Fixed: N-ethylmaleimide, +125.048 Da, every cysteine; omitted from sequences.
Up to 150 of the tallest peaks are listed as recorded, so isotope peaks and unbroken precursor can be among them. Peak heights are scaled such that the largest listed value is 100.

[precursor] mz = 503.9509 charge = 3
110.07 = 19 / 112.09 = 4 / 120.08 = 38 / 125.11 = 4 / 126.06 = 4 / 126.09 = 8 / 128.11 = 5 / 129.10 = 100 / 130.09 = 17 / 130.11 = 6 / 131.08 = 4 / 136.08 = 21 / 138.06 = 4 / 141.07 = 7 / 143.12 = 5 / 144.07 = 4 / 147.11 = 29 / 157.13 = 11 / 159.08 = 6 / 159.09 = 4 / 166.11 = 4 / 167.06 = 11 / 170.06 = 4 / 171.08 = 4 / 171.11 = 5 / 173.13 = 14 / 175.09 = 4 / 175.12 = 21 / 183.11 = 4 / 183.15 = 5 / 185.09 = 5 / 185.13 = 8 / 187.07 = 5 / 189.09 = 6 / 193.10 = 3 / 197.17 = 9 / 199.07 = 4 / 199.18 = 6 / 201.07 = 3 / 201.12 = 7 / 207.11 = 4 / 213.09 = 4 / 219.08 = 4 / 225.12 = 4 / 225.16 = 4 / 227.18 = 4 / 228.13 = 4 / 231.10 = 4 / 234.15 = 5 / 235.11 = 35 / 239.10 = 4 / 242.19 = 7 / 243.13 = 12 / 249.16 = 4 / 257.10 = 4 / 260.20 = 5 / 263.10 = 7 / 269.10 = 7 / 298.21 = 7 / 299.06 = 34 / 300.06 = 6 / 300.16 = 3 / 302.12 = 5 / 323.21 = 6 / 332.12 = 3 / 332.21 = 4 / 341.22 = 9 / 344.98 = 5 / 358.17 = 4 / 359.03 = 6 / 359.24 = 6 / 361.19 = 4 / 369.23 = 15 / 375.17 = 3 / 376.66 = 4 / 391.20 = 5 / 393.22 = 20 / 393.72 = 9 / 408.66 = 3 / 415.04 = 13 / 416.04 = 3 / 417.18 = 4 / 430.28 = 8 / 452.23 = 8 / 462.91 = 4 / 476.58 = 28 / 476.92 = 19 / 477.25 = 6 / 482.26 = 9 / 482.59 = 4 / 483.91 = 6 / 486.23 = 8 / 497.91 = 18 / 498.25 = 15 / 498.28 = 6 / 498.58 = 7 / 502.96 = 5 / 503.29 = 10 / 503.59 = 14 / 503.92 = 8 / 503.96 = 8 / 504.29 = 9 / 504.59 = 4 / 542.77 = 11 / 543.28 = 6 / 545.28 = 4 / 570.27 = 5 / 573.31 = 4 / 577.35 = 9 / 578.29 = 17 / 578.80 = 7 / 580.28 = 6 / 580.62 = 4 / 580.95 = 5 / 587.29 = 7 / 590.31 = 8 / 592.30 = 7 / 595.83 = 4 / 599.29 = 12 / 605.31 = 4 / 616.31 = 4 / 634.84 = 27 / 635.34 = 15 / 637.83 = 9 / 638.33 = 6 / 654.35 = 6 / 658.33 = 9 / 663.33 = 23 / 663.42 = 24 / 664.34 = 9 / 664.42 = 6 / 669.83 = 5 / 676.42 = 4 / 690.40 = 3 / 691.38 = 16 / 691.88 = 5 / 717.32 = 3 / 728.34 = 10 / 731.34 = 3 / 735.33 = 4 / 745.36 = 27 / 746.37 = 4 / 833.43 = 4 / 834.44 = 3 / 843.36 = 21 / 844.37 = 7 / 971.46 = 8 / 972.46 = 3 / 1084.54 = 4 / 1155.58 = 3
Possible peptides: {"KIIALKDEFYNR": "very high"}
Modified residues: none
Explained intensity: 22%
Bonds covered: 10 of 11
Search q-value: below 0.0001
Protein's organism: Drosophila melanogaster
Assignments:
ion	m/z
y1	175.12
y3	452.23
y4	599.29
y5	728.34
y6	843.36
y7	971.46
y7 2+	486.23
y8	1084.54
y8 2+	542.77
y9	1155.58
y9 2+	578.29
y10 2+	634.84
y11 2+	691.38
b2	242.19
b2-NH3	225.16
parent-NH3 3+	498.28
internal-IIA	298.21
R-NH3 immonium	112.09
F immonium	120.08
Y immonium	136.08
y8 2+ M+1	543.28
y9 2+ M+1	578.80
y10 2+ M+1	635.34
y11 2+ M+1	691.88
y6 M+1	844.37
y7 M+1	972.46

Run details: The analysed material came from Drosophila melanogaster. Recorded for this sample: strain: S2R+; material: cells; genotype: control knockdown (lacZ dsRNA). Cleaved with trypsin. Instrument = Q Exactive Plus; fragmentation = HCD.